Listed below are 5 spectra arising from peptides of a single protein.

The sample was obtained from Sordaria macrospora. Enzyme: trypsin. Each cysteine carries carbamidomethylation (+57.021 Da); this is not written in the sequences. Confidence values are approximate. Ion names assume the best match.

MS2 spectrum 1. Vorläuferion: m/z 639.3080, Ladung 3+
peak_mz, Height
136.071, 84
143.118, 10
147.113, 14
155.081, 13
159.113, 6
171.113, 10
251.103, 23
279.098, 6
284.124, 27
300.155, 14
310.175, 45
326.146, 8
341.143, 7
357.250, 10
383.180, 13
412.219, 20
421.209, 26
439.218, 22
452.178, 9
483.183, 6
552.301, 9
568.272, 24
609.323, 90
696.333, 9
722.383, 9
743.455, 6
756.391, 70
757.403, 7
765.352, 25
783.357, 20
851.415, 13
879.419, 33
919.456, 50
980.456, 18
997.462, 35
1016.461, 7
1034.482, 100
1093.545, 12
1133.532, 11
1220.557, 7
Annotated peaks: 147.113 y(1); 310.175 y(2); 439.218 y(3); 552.301 y(4); 609.323 y(5); 756.391 y(6); 919.456 y(7); 1034.482 y(8); 155.081 b(2); 284.124 b(3); 341.143 b(4); 568.272 b(6); 696.333 b(7); 783.357 b(8); 997.462 b(10); 421.209 y(3)-H2O; 1016.461 y(8)-H2O; 765.352 b(8)-H2O; 143.118 GL-CO internal; 171.113 GL internal; 251.103 DY-CO internal; 279.098 DY internal; 300.155 GLE internal
ID: GPEGVQQSVDYFGLEYK
Certainty: near certain, 99%

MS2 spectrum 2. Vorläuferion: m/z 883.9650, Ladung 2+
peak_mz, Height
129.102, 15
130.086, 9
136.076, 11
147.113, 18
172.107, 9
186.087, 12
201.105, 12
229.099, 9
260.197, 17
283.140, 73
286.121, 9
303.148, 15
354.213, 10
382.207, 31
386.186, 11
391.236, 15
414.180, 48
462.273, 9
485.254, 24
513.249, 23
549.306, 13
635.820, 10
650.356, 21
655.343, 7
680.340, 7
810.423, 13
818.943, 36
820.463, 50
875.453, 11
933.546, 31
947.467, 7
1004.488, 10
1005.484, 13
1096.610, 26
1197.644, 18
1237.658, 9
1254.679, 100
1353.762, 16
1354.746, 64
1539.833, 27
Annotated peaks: 147.113 y(1); 260.197 y(2); 391.236 y(3); 462.273 y(4); 549.306 y(5); 650.356 y(6); 820.463 y(8); 933.546 y(9); 1096.610 y(10); 1197.644 y(11); 1254.679 y(12); 1353.762 y(13); 229.099 b(2); 286.121 b(3); 414.180 b(4); 513.249 b(5); 947.467 b(9); 1004.488 b(10); 129.102 y(1)-H2O; 130.086 y(1)-NH3; 1237.658 y(12)-NH3; 201.105 a(2); 386.186 a(4); 485.254 a(5); 875.453 p-NH3++; 186.087 GQ internal; 283.140 PGQ internal; 382.207 PGQV internal; 136.076 Imm-Y
ID: MPGQVGTYLGLTSAMLK
Certainty: near certain, 99%

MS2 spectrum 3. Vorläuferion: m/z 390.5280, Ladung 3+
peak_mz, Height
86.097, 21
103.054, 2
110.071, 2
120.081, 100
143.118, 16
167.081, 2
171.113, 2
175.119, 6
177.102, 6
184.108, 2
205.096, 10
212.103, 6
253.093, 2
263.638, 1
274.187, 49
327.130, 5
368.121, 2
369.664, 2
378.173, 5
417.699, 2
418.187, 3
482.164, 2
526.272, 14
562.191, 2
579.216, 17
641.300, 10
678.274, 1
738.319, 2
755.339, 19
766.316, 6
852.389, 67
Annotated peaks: 175.119 y(1); 274.187 y(2); 526.272 y(4); 263.638 y(4)++; 641.300 y(5); 755.339 y(6); 378.173 y(6)++; 852.389 y(7); 205.096 b(2); 738.319 y(6)-NH3; 369.664 y(6)-NH3++; 417.699 y(7)-H2O++; 418.187 y(7)-NH3++; 177.102 a(2); 143.118 GL-CO internal; 171.113 GL internal; 184.108 PN-CO internal; 212.103 PN internal; 253.093 DH internal; 327.130 PND internal; 368.121 DHD internal; 482.164 NDHD internal; 579.216 PNDHD internal; 86.097 Imm-L/I; 110.071 Imm-H; 120.081 Imm-F
ID: FGLPNDHDVR
Certainty: near certain, 99%

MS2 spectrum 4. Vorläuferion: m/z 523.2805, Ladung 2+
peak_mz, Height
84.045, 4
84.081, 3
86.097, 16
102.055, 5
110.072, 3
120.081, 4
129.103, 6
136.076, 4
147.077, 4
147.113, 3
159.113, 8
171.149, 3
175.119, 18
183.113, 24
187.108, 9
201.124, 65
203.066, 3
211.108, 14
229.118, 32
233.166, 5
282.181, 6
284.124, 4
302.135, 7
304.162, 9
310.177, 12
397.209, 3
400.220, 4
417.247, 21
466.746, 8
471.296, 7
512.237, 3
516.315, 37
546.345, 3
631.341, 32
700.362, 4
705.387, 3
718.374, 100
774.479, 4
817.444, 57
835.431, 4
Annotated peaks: 175.119 y(1); 304.162 y(2); 417.247 y(3); 516.315 y(4); 631.341 y(5); 718.374 y(6); 817.444 y(7); 229.118 b(2); 400.220 y(3)-NH3; 700.362 y(6)-H2O; 211.108 b(2)-H2O; 310.177 b(3)-H2O; 397.209 b(4)-H2O; 512.237 b(5)-H2O; 102.055 a(1); 201.124 a(2); 159.113 VS-CO internal; 187.108 VS internal; 203.066 SD internal; 284.124 VSD-H2O internal; 302.135 VSD internal; 84.045 Imm-E-H2O; 86.097 Imm-L/I
ID: EVVSDVLER
Certainty: near certain, 99%

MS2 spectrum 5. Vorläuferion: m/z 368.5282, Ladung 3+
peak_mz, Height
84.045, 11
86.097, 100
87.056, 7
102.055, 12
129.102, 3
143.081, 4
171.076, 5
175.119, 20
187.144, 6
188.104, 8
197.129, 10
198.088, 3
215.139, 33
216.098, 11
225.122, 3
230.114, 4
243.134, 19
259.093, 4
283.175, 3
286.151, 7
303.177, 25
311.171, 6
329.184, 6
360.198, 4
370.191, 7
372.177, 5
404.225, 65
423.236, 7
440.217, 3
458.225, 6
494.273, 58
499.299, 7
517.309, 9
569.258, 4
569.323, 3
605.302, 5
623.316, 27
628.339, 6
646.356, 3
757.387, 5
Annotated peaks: 175.119 y(1); 303.177 y(2); 404.225 y(3); 517.309 y(4); 646.356 y(5); 216.098 b(2); 329.184 b(3); 458.225 b(4); 286.151 y(2)-NH3; 499.299 y(4)-H2O; 628.339 y(5)-H2O; 757.387 y(6)-H2O; 198.088 b(2)-H2O; 311.171 b(3)-H2O; 440.217 b(4)-H2O; 569.258 b(5)-H2O; 87.056 a(1); 188.104 a(2); 187.144 TL-CO internal; 197.129 TL-H2O internal; 215.139 TL internal; 225.122 LE-H2O internal; 230.114 TQ internal; 243.134 LE internal; 259.093 EE internal; 372.177 LEE internal; 84.045 Imm-E-H2O; 86.097 Imm-L/I; 102.055 Imm-E
ID: NTLEELTQR
Certainty: near certain, 99%

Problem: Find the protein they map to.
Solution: 3-hydroxyisobutyryl-CoA hydrolase (SMACR_02624, A0A8S9A3M2).

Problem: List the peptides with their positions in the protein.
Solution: GPEGVQQSVDYFGLEYK (138-154), MPGQVGTYLGLTSAMLK (218-234), NTLEELTQR (336-344), FGLPNDHDVR (447-456), EVVSDVLER (485-493).

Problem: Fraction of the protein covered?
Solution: The protein has 509 residues and they cover 62 of them (12%).